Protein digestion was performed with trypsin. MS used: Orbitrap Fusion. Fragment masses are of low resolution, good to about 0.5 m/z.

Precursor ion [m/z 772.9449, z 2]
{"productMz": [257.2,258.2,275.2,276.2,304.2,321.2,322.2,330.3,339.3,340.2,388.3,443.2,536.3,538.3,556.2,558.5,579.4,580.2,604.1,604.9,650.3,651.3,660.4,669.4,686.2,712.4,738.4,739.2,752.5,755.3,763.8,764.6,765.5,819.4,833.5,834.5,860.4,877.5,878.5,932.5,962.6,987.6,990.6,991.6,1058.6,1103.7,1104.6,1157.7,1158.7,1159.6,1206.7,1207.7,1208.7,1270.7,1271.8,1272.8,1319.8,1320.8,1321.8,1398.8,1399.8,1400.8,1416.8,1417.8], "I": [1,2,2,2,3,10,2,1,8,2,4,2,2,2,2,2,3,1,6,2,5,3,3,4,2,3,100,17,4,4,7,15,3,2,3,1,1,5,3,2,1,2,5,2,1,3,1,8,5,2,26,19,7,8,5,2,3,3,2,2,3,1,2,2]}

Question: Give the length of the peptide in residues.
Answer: A total of 13 residues.

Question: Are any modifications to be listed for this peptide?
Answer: No modification to report.

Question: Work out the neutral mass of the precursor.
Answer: 1543.875 Da, obtained as 2 × (m/z − 1.00728).

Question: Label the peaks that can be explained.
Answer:
y2 +QK	275.2
y3 +I	388.3
y5 +AV	558.5
y7 +FQ	833.5
y10 +PFE	1206.7
y10^2	604.1
y11 +I	1319.8
y11^2	660.4
y12 +P	1416.8
b3 +KPI	339.3
b6 +PFE	712.4
b8 +FQ	987.6
b9 +A	1058.6
b10 +V	1157.7
b10^2	579.4
b11 +I	1270.7
y2-NH3	258.2
y6-NH3	669.4
y12-NH3	1399.8
b3-H2O	321.2
y7 iso1	834.5
b10 iso1	1158.7
y10 iso1	1207.7
b11 iso1	1271.8
y12-NH3 iso1	1400.8
y12 iso1	1417.8

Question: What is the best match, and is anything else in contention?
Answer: KPIPFEFQAVIQK 0.99